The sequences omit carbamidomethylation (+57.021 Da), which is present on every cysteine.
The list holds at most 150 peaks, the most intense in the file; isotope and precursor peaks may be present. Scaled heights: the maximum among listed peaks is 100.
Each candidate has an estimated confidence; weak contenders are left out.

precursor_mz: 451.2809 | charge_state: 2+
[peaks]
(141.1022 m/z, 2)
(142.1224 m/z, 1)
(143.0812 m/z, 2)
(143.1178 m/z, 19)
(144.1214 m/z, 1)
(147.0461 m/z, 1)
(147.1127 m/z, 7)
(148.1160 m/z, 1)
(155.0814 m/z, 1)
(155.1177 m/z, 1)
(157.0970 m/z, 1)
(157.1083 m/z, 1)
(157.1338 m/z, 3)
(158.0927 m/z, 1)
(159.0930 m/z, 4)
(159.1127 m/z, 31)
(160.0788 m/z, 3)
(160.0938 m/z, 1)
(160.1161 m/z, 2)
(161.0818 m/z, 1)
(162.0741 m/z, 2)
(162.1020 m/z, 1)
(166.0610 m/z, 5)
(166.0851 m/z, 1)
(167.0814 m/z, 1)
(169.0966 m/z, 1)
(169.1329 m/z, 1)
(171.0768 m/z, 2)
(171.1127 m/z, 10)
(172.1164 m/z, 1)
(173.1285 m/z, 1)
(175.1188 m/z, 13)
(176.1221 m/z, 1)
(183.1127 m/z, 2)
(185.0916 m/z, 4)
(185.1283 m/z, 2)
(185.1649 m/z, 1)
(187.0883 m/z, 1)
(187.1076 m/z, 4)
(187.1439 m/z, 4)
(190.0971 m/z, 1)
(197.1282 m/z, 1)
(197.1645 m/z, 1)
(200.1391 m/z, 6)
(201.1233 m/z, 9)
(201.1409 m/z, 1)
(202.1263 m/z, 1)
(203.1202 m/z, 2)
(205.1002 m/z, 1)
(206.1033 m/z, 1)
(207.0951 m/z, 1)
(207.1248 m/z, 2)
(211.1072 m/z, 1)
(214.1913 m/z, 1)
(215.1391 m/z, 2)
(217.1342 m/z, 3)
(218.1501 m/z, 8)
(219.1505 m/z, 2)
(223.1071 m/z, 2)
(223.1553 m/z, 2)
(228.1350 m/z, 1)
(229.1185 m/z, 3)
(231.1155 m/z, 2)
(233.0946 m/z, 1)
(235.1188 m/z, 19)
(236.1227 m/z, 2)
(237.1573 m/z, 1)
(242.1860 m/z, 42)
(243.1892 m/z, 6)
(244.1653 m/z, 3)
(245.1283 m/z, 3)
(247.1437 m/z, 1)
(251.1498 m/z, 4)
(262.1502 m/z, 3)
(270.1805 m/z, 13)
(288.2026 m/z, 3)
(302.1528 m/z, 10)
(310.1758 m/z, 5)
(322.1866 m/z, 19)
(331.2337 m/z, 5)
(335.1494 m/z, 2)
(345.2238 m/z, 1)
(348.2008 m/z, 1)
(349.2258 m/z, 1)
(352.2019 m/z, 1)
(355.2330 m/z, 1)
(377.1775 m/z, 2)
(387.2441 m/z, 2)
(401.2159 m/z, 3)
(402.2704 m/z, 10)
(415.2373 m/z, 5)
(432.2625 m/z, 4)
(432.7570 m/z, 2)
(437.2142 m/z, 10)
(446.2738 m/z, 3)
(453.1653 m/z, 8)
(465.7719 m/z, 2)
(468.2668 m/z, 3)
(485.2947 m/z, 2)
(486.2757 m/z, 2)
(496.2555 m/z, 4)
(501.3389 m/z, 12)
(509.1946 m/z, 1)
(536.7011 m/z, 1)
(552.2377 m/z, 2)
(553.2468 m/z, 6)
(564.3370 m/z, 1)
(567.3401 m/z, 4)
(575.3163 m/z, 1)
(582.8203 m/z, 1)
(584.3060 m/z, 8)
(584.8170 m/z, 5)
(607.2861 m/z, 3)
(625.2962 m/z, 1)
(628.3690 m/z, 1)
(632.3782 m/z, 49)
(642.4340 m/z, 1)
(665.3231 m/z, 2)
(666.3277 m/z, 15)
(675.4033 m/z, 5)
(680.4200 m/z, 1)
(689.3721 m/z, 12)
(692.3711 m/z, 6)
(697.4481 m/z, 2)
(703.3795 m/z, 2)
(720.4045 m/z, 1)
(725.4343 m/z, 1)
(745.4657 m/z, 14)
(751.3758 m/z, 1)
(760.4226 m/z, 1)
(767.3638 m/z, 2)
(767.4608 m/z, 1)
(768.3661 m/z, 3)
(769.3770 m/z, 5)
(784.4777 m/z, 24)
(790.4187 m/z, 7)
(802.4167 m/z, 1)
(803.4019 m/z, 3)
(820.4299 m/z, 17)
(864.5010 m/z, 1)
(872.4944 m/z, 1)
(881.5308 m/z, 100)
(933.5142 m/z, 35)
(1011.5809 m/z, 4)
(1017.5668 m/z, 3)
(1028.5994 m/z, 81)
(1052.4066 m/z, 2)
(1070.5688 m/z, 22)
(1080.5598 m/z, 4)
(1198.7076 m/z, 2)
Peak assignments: 147.1127 is y1, 218.1501 is y2, 331.2337 is y3, 402.2704 is y4, 501.3389 is y5, 632.3782 is y6, 745.4657 is y7, 270.1805 is b2, 200.1391 is y2-H2O, 201.1233 is y2-NH3, 242.1860 is a2, 302.1528 is internal-MVA, 355.2330 is internal-VALA, 415.2373 is internal-LMVA, 148.1160 is y1 iso1, 201.1409 is y2-H2O iso1, 202.1263 is y2-NH3 iso1, 243.1892 is a2 iso1
Top candidate: K(+27.99)LMVALAK (confidence 0.90)
Calculated mass: 900.5467 Da | Precursor error: +0.7 ppm | Matched intensity: 23% | Bond coverage: 7 of 7 | Measured neutral mass: 900.547 Da | Order not shown by the fragments: none

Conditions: The biological material was derived from Homo sapiens. Experimental condition: material: kidney glomeruli (laser-microdissected, FFPE biopsy); clinical group: membranous nephropathy. Protein digestion was performed with trypsin. Instrument of acquisition: Q Exactive.